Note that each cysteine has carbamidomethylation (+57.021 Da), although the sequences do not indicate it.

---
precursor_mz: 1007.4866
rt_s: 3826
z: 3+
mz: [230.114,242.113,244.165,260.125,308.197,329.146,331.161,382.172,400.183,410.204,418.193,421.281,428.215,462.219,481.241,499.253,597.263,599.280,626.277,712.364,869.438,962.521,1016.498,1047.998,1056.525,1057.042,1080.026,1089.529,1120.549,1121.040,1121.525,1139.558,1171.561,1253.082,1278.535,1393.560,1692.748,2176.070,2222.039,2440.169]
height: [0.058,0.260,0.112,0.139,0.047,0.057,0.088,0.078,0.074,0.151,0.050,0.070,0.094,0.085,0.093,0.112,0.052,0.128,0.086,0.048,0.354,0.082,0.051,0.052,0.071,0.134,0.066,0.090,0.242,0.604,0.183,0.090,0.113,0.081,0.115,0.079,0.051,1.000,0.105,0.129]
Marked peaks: 462.219 = y4, 599.280 = y5, 712.364 = y6, 1278.535 = y11, 1393.560 = y12, 1120.549 = y20++, 260.125 = b3, 331.161 = b4, 418.193 = b5, 2176.070 = y20-CH4SO, 2222.039 = y20-H2O, 2440.169 = y22-CH4SO, 242.113 = b3-H2O, 400.183 = b5-H2O, 499.253 = b6-H2O, 230.114 = internal SAA, 308.197 = internal PPL, 421.281 = internal PPLL
Best match: TSAASVYTPPLLQANLDM[Oxidation]QSGM[Oxidation]LHAEDK, 90%
Precursor mass error: +3.7 ppm; Share of listed intensity explained: 51%; Bonds covered: 9 of 27; Taxon: Sordaria macrospora; Residues the ladder does not order: T1-A3, V6-T8, P9-L16, M18-M22, A25-K28

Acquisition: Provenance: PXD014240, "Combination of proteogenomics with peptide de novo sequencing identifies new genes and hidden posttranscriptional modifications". Biological source: Sordaria macrospora. Sample details: strain: R19027 (wild type); genotype: wild type; genome: PRJNA391581; material: mycelium; time: 7 days; medium: BMM liquid medium; method: trypsin digestion, pH 8. Enzyme: trypsin.